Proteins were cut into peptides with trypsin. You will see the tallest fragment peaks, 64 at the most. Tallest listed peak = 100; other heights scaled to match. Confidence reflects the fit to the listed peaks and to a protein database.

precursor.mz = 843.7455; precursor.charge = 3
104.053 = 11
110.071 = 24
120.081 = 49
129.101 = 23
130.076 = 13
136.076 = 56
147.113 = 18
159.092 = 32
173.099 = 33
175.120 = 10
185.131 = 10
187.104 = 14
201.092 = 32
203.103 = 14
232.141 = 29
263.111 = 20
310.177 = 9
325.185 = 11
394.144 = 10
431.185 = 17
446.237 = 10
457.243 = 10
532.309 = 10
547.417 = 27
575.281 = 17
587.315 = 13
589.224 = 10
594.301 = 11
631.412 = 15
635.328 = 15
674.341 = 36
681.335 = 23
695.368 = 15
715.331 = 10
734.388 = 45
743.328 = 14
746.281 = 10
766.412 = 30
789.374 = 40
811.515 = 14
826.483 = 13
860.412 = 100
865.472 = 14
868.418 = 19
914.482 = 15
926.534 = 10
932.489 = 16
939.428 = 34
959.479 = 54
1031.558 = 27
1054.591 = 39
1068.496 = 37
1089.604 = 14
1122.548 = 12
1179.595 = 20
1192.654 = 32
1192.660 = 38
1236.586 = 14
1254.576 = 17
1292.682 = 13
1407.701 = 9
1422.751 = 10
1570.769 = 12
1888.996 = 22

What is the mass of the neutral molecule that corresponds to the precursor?
Computed: 2528.215 Da. Method: (m/z − 1.00728) × 3.

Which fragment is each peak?
| m/z | ion |
|---|---|
| 175.120 | y_1 +R |
| 232.141 | y_2 +G |
| 446.237 | y_4 +VD |
| 575.281 | y_5 +E |
| 674.341 | y_6 +V |
| 789.374 | y_7 +D |
| 860.412 | y_8 +A |
| 959.479 | y_9 +V |
| 1122.548 | y_10 +Y |
| 1236.586 | y_11 +N |
| 635.328 | b_5 |
| 734.388 | b_6 +V |
| 932.489 | b_8 +PT |
| 1031.558 | b_9 +V |
| 1407.701 | b_12 +FDN |
| 1570.769 | b_13 +Y |
| 914.482 | b_8-H2O |
| 325.185 | int. PQV |
| 120.081 | immonium F |
| 136.076 | immonium Y |

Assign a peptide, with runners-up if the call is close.
FPQVYVPTVFDNYVADVEVDGR - near certain
Probable co-eluting peptide: AVGDNDPLDVLEIGEQVAYTGQVK, 3+, precursor 844.09. Ions: y_1 147.113, y_5 532.309, y_7 766.412, y_11 1179.595, y_12 1292.682